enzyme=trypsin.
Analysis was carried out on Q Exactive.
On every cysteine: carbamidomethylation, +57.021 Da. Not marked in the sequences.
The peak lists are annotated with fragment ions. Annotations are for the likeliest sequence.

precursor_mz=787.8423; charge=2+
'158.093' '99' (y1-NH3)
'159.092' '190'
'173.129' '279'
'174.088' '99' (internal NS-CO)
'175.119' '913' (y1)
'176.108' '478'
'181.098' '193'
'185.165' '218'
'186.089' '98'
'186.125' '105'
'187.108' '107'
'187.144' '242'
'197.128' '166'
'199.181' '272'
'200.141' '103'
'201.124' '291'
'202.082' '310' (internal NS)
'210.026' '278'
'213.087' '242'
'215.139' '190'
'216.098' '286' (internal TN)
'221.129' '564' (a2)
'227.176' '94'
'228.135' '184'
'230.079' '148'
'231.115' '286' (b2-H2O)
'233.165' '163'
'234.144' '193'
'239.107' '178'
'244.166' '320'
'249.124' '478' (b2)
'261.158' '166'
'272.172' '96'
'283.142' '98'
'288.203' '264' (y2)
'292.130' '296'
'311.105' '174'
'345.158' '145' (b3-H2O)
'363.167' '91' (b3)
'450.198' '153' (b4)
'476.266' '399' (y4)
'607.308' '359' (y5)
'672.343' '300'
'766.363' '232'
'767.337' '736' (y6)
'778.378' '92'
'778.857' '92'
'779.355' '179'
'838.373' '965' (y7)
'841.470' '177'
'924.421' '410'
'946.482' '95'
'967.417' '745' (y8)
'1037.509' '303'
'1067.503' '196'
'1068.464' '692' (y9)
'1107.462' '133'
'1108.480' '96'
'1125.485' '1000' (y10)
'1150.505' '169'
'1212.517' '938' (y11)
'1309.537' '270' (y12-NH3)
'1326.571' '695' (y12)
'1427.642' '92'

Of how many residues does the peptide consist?
Residue count: 14.

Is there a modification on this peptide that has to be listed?
No, nothing to report.

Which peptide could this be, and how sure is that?
FTNSGTEACMGMLR - confident